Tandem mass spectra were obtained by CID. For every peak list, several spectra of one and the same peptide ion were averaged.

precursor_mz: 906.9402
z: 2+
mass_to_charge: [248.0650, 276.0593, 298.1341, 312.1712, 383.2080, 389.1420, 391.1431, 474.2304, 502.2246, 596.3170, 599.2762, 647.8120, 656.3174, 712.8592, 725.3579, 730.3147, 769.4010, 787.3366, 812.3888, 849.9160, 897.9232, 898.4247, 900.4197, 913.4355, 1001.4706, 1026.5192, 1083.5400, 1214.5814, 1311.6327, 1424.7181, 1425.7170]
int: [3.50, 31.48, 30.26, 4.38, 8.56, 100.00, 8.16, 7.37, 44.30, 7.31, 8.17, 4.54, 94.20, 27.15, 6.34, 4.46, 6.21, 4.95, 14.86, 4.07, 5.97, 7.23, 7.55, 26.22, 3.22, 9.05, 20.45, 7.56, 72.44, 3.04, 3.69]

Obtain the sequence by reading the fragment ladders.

The 2+ precursor at m/z 906.9402 corresponds to a neutral mass of 1811.866 Da.

The y ions, taken from the C-terminus, build up from water plus a proton (19.018):
y2 312.1712: +293.1534 = a mass that would fit H + R
y3 383.2080: +71.0368 = A
y5 596.3170: +213.1090 = a mass that would fit G + R, or N + V
y6 725.3579: +129.0409 = E
y7 812.3888: +87.0309 = S
y8 913.4355: +101.0467 = T
y9 1026.5192: +113.0837 = L/I
y10 1083.5400: +57.0208 = G
y11 1214.5814: +131.0414 = M
y12 1311.6327: +97.0513 = P
y13 1424.7181: +113.0854 = L/I
How far from the last y ion to MH+? 388.16 = residues left unassigned

In the b series, reading runs from the N-terminus and begins at a proton (1.007):
b ion 276.0593: +275.0520 = residues left unassigned
b ion 389.1420: +113.0827 = L/I
b ion 502.2246: +113.0826 = L/I
b ion 599.2762: +97.0516 = P
b ion 730.3147: +131.0385 = M
b ion 787.3366: +57.0219 = G
b ion 900.4197: +113.0831 = L/I
b ion 1001.4706: +101.0509 = T

From these steps alone: <gap 275.0520>LLPMGLTSE<gap 213.1090>A<gap 293.1534>. Any L could be I.

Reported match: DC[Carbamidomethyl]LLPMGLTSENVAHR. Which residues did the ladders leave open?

Gap 275.0520 -> DC[Carbamidomethyl] (275.058)
Gap 213.1090 -> NV (213.111)
Gap 293.1534 -> HR (293.160)
The peptide's calculated mass is 1811.866 Da.

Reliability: 99%
Interpreted peaks:
a2+ 248.07
b2+ 276.06
y2+ 312.17
y3+ 383.21
b3+ 389.14
a4+ 474.23
b4+ 502.22
y5+ 596.32
b5+ 599.28
y12++ 656.32
y13++ 712.86
y6+ 725.36
b6+ 730.31
y14++ 769.40
b7+ 787.34
y7+ 812.39
precursor-H2O++ 897.92
precursor-H2O++ iso1 898.42
b8+ 900.42
y8+ 913.44
b9+ 1001.47
y9+ 1026.52
y10+ 1083.54
y11+ 1214.58
y12+ 1311.63
y13+ 1424.72
y13+ iso1 1425.72